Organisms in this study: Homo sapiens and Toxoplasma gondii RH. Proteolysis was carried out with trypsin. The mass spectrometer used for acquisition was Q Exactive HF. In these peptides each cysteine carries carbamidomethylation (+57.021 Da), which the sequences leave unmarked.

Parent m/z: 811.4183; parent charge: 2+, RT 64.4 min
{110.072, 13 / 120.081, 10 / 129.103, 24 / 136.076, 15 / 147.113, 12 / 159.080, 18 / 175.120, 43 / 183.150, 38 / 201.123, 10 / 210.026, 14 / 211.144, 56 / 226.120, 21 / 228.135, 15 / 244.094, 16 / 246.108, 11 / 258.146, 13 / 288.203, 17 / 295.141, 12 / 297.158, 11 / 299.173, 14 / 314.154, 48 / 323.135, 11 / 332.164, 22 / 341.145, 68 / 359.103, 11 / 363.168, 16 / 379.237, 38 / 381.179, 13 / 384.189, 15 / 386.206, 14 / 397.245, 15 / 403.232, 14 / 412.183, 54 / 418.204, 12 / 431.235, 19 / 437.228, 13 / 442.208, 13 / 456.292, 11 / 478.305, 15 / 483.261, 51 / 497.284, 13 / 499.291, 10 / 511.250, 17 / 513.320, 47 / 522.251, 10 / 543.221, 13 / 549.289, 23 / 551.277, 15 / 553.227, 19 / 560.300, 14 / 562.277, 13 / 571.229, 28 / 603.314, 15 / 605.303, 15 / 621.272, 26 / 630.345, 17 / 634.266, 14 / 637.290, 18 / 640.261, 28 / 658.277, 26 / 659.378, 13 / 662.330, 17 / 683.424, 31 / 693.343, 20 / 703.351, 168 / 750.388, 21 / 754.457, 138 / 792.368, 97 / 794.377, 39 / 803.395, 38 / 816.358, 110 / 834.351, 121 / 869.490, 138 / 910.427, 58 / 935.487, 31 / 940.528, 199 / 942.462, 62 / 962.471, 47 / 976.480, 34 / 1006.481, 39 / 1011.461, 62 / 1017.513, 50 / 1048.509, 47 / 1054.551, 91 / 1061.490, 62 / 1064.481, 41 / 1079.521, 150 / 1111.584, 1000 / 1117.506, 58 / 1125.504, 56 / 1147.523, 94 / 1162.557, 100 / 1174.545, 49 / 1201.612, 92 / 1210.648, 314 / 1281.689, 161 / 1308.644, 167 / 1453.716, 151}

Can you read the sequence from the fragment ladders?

Neutral mass 1620.822 Da (precursor m/z 811.4183, 2+).

Take water plus a proton (19.018) as the start and read the y series from the C-terminus:
y1 175.120: +156.102 = R
y2 288.203: +113.083 = L/I
y4 456.292: +168.089 = a mass that would fit A + P
y5 513.320: +57.028 = G
y7 683.424: +170.104 = a mass that would fit A + V, or G + L/I
y8 754.457: +71.033 = A
y9 869.490: +115.033 = D
y10 940.528: +71.038 = A
y11 1054.551: +114.023 = N
y12 1111.584: +57.033 = G
y13 1210.648: +99.064 = V
y14 1281.689: +71.041 = A
What is left from the last y ion to MH+: 340.14 = unidentified residues

Stepping through the b ions from the N-terminus, beginning from a proton (1.007):
b? 226.120: +225.113 = a mass that would fit P + Q
b? 341.145: +115.025 = D
b? 412.183: +71.038 = A
b? 511.250: +99.067 = V

Together the steps give [225.113 Da]DAVGNADA[170.104 Da]G[168.089 Da]LR, with each open stretch written as its mass. Mass does not tell L from I, so L stands for either.

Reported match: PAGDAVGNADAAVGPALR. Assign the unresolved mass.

225.113 = PAG (calculated 225.111)
170.104 = AV (calculated 170.106)
168.089 = PA (calculated 168.090)
Whole peptide: calculated 1620.822 Da, measured 1620.822.

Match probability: 0.99
Assigned peaks: {"175.12": "y1", "226.12": "b3", "228.14": "internal AVG", "244.09": "internal AGD", "288.20": "y2", "299.17": "internal AAVG", "323.14": "b4-H2O", "341.15": "b4", "384.19": "a5", "412.18": "b5", "456.29": "y4", "511.25": "b6", "513.32": "y5", "683.42": "y7", "754.46": "y8", "869.49": "y9", "940.53": "y10", "1054.55": "y11", "1111.58": "y12", "1210.65": "y13", "1281.69": "y14", "1453.72": "y16"}